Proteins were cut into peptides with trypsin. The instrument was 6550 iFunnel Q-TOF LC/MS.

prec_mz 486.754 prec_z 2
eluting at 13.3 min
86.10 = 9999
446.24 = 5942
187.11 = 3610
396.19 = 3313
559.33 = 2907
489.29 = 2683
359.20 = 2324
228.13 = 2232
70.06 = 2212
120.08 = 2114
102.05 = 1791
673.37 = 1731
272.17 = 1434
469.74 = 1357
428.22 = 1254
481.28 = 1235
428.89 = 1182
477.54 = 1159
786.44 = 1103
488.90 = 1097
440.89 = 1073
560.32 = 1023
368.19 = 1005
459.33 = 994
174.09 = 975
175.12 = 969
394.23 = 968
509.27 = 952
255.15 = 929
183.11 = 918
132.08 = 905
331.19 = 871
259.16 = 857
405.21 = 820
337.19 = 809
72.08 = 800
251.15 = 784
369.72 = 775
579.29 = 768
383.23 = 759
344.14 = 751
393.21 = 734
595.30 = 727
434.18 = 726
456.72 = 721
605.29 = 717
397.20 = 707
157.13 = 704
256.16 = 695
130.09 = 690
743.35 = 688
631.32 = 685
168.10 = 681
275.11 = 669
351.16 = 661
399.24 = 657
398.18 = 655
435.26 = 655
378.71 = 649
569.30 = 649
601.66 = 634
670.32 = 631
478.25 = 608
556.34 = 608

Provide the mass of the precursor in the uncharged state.
Mass (neutral) 971.493 Da, computed as (m/z − 1.00728) × 2.

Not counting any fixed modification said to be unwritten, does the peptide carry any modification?
No modifications to list.

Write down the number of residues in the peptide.
9 residues.

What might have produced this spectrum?
EGLNLSSPR
Confidence: almost certain

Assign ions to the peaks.
86.10 → Imm-L/I
102.05 → a1
175.12 → y1
228.13 → internal LN
255.15 → y2-NH3
272.17 → y2
337.19 → y6++
359.20 → y3
396.19 → b4-H2O
428.22 → y4-H2O
446.24 → y4
478.25 → precursor-NH3++
509.27 → b5-H2O
559.33 → y5
673.37 → y6
786.44 → y7

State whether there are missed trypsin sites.
None were missed.

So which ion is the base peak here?
The signal at m/z 86.10 is annotated Imm-L/I: the immonium ion of leucine or isoleucine.

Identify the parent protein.
6-phosphogluconolactonase (pgl, A0ABR6V4X8), residues 160 to 168.